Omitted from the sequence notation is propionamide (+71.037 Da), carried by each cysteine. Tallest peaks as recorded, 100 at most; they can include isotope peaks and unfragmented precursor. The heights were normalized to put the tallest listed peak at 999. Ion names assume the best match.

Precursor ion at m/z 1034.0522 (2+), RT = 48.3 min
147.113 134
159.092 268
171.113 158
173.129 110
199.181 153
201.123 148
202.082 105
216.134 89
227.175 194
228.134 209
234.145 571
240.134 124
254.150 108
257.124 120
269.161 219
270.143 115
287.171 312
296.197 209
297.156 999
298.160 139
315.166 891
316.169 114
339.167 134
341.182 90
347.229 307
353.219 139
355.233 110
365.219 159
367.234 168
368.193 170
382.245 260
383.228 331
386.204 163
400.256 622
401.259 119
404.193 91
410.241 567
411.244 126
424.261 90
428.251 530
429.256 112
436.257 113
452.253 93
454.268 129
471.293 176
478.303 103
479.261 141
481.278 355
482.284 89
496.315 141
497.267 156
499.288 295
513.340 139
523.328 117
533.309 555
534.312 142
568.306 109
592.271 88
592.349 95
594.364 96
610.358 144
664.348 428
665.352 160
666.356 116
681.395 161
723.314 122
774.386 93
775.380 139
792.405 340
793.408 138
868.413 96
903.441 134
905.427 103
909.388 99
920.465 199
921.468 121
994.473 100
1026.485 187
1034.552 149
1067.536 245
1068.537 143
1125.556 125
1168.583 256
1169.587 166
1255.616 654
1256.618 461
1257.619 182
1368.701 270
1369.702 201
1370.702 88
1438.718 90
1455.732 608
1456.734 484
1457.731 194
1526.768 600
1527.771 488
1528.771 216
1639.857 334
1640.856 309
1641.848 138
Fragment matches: 147.11 [y1 +K], 234.15 [y2 +S], 347.23 [y3 +I], 533.31 [y4 +W], 664.35 [y5 +M], 792.41 [y6 +Q], 920.47 [y7 +Q], 1067.54 [y8 +F], 1168.58 [y9 +T], 1255.62 [y10 +S], 1368.70 [y11 +L], 1455.73 [y12 +S], 1526.77 [y13 +A], 1639.86 [y14 +L], 171.11 [b2 +IG], 228.13 [b3 +G], 315.17 [b4 +S], 428.25 [b5 +I], 216.13 [y2-18], 775.38 [y6-17], 903.44 [y7-17], 297.16 [b4-18], 410.24 [b5-18], 523.33 [b6-18], 594.36 [b7-18], 681.40 [b8-18], 287.17 [a4], 400.26 [a5], 173.13 [internal SI-28], 199.18 [internal IL-28], 201.12 [internal SI], 202.08 [internal GGS], 227.18 [internal IL], 257.12 [internal QQ], 404.19 [internal FQQ], 159.09 [immonium W], 298.16 [b4-18 13C], 316.17 [b4 13C], 401.26 [a5 13C], 411.24 [b5-18 13C], 429.26 [b5 13C], 534.31 [y4 13C], 665.35 [y5 13C], 666.36 [y5 13C2], 793.41 [y6 13C], 921.47 [y7 13C], 1068.54 [y8 13C], 1169.59 [y9 13C], 1256.62 [y10 13C], 1257.62 [y10 13C2], 1369.70 [y11 13C], 1370.70 [y11 13C2], 1456.73 [y12 13C], 1457.73 [y12 13C2], 1527.77 [y13 13C], 1528.77 [y13 13C2], 1640.86 [y14 13C], 1641.85 [y14 13C2]
Candidate: IGGSILASLSTFQQMWISK (99%)
Chemical formula: C94H151N23O27S; Explained intensity: 72%; Measured neutral mass: 2066.090 Da; Termini: one end was not made by the enzyme

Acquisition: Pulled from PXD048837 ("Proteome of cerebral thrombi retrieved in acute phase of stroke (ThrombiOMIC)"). Sample organism: Homo sapiens. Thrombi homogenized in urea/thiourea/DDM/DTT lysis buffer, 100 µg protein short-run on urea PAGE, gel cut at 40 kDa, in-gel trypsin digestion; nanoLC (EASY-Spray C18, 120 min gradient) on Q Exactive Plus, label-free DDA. The sample: material: cerebral thrombus; clinical group: acute ischemic stroke with large vessel occlusion; treatment: mechanical thrombectomy; extract: gel portion 130-40 kDa, in-gel tryptic digest. For digestion, trypsin was used. Fragmentation method: HCD.